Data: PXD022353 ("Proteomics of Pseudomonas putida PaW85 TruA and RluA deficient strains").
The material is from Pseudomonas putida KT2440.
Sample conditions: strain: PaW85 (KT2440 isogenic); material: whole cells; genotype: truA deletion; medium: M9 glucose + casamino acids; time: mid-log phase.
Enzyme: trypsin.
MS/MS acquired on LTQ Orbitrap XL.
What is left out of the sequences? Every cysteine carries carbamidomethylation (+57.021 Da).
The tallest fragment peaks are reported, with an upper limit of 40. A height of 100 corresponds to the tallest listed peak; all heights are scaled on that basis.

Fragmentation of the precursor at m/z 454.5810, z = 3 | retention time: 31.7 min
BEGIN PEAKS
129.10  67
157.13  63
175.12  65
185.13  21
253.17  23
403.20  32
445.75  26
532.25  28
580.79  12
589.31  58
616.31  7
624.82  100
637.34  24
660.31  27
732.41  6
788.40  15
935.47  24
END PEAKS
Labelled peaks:
- 175.12: y1 +R
- 403.20: y4 +GNG
- 532.25: y5 +E
- 660.31: y6 +Q
- 788.40: y7 +K
- 935.47: y8 +F
- 589.31: y10++ +NK
- 624.82: y11++ +A
- 185.13: b2 +LA
- 580.79: y10-NH3++
- 616.31: y11-NH3++
- 157.13: a2
Putative peptide: LANKFKQEGNGR - 99%
Modifications: none
Bond coverage: 8 of 11
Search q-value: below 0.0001
Source protein: Glyceraldehyde-3-phosphate dehydrogenase (gapB, Q88KZ0)
Organism: Pseudomonas putida
Measured neutral mass: 1360.721 Da
Order taken from the database: N3-K4, G9-G11